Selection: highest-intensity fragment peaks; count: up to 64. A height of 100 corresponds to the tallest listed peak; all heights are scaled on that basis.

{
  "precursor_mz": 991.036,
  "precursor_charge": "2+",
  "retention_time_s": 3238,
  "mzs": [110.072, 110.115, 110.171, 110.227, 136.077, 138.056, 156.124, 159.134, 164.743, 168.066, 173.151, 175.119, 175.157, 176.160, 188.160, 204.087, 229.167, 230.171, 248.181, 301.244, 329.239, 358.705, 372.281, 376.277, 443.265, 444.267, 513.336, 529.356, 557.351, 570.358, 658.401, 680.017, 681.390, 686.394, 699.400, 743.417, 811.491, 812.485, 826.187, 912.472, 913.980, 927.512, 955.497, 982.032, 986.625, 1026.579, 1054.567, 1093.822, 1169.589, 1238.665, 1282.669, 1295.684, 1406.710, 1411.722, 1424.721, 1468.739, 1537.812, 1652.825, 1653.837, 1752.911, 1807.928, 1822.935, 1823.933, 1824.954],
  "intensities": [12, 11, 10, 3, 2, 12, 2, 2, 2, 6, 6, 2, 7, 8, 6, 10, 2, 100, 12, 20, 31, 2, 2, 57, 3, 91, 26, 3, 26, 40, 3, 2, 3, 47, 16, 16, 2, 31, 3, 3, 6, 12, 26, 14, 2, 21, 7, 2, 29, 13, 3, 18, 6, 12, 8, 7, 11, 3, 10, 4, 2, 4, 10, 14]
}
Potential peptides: {"[TMT6plex]-VDIEGPDVDIEGHK[TMT6plex]": "secure"}
Modifications: a TMT 6/10/11-plex tag on the N-terminus and a TMT 6/10/11-plex tag on K14; Elemental formula: C81[13C]8H143N19[15N]2O29; Monoisotopic mass: 1980.0570 Da; Explained intensity: 80%; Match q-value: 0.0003; Residues whose order the peaks leave open: P6-D7
Assignments: H immonium at 110.072; tag ion at 230.171; a1 at 301.244; b1 at 329.239; y1 at 376.277; b2 at 444.267; y2 at 513.336; a3 at 529.356; b3 at 557.351; y3 at 570.358; a4 at 658.401; y4-H2O at 681.390; b4 at 686.394; y4 at 699.400; b5 at 743.417; y5 at 812.485; y6 at 927.512; b7 at 955.497; precursor-H2O²⁺ at 982.032; y7 at 1026.579; b8 at 1054.567; b9 at 1169.589; y9 at 1238.665; b10 at 1282.669; y10 at 1295.684; y11-H2O at 1406.710; b11 at 1411.722; y11 at 1424.721; b12 at 1468.739; y12 at 1537.812; y13 at 1652.825

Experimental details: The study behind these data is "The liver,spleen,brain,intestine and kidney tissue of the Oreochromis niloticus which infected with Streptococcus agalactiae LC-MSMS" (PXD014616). The sample analysed here came from Oreochromis niloticus niloticus. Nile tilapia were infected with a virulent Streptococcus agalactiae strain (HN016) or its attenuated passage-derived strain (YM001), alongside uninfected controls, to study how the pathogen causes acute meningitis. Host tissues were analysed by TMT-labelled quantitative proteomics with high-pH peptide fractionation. Proteolytic enzyme: trypsin. Fragmentation was carried out by HCD, with Q Exactive as the instrument.